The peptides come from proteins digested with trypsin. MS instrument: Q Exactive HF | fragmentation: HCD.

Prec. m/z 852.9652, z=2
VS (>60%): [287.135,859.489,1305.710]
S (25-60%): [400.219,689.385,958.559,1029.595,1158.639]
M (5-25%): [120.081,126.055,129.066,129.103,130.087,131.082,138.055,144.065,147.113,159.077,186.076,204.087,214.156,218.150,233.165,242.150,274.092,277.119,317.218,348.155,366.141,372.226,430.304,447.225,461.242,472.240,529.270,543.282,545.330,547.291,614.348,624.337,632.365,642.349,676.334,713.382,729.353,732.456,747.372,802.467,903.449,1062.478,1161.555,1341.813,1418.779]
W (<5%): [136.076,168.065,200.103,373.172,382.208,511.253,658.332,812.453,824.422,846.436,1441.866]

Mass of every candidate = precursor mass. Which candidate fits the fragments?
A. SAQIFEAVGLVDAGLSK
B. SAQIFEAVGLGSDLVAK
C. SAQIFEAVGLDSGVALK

B; SAQIFEAVGLGSDLVAK. Matched b and y ions: 17 for A, 22 for B and 18 for C.

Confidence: 0.99
Ion assignments: 120.081 [imm. F] | 129.103 [y1-H2O] | 130.087 [y1-NH3] | 131.082 [a2] | 147.113 [y1] | 159.077 [b2] | 200.103 [internal AQ] | 214.156 [internal QI-CO] | 218.150 [y2] | 242.150 [internal QI] | 277.119 [internal FE] | 287.135 [b3] | 317.218 [y3] | 348.155 [internal FEA] | 372.226 [a4] | 373.172 [internal LGSD] | 382.208 [b4-H2O] | 400.219 [b4] | 430.304 [y4] | 447.225 [internal FEAV] | 461.242 [internal IFEA] | 545.330 [y5] | 547.291 [b5] | 614.348 [y6-H2O] | 632.365 [y6] | 676.334 [b6] | 689.385 [y7] | 729.353 [b7-H2O] | 747.372 [b7] | 802.467 [y8] | 846.436 [b8] | 859.489 [y9] | 903.449 [b9] | 958.559 [y10] | 1029.595 [y11] | 1158.639 [y12] | 1305.710 [y13] | 1418.779 [y14]